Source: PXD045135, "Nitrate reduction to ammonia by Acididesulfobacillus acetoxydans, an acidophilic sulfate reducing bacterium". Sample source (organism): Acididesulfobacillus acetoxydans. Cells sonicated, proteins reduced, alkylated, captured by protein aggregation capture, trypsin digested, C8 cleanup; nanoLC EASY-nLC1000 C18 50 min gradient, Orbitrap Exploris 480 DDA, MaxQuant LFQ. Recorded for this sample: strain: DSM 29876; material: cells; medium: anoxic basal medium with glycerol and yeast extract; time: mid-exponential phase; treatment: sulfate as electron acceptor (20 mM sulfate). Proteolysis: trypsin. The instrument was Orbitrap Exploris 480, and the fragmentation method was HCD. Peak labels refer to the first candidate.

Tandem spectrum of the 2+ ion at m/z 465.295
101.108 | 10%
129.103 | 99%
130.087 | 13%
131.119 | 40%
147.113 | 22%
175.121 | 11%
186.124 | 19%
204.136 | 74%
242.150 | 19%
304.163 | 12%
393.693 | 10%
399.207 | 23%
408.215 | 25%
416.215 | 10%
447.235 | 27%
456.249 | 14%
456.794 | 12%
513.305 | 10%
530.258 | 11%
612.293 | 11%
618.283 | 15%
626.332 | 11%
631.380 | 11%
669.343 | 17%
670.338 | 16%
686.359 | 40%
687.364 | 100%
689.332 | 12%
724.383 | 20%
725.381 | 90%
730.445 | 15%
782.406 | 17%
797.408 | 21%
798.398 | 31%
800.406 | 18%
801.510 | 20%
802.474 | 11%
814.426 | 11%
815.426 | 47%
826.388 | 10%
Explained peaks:
147.113: y1 +K
631.380: y5
730.445: y6 +V
129.103: y1-H2O
130.087: y1-NH3
101.108: a1
Putative peptide: KAVIKENK (good)
PTMs: none; Chemical formula: C41H76N12O12; Matched intensity: 17%; Bonds covered: 3 of 7; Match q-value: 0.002; From protein: Extracellular ligand-binding receptor (DEACI_0435, A0A8S0XAH4); Precursor neutral mass: 928.575 Da; Residues whose order the peaks leave open: K1-A2, I4-N7